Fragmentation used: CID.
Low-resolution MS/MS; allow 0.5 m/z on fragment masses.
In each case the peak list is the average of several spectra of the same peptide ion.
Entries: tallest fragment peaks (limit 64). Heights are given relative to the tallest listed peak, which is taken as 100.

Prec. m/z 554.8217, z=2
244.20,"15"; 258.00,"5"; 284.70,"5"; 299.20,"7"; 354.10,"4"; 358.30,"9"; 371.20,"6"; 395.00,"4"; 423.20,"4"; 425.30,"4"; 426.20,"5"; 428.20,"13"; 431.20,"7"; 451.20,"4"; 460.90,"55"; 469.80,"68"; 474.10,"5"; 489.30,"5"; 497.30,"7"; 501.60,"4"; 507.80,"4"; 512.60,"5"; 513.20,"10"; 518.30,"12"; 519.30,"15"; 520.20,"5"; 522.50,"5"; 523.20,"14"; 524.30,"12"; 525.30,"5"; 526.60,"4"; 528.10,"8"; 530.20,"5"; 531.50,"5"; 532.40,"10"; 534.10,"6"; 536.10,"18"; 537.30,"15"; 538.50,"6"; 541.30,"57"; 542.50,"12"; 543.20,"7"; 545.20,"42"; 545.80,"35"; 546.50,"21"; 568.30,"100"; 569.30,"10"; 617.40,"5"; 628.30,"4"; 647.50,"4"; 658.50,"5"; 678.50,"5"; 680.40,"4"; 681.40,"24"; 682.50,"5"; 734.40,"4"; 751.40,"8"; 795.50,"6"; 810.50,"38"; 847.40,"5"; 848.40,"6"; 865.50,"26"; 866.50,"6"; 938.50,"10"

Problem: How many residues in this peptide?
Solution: Residue count: 10.

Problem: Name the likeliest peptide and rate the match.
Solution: AVQELPLNPK
Confidence: very strong, 99%
Close rivals: -

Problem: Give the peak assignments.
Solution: y2+ = 244.20, y3+ = 358.30, y5+ = 568.30, y5++ = 284.70, y6+ = 681.40, y7+ = 810.50, y8+ = 938.50, y8++ = 469.80, y9++ = 519.30, b3+ = 299.20, b4+ = 428.20, b5+ = 541.30, b7+ = 751.40, b8+ = 865.50, y8-H2O++ = 460.90, b5-H2O+ = 523.20, b7-NH3+ = 734.40, b8-H2O+ = 847.40, b8-NH3+ = 848.40, prec-H2O++ = 545.80, y5+ isotope = 569.30, y6+ isotope = 682.50, b8+ isotope = 866.50

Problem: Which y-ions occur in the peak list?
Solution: y2, y3, y5, y6, y7, y8 and y9.

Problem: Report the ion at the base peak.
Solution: Peak at m/z 568.30, assigned y5+: the last 5 residues (PLNPK), charge 1+.

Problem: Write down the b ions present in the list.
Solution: b3, b4, b5, b7 and b8.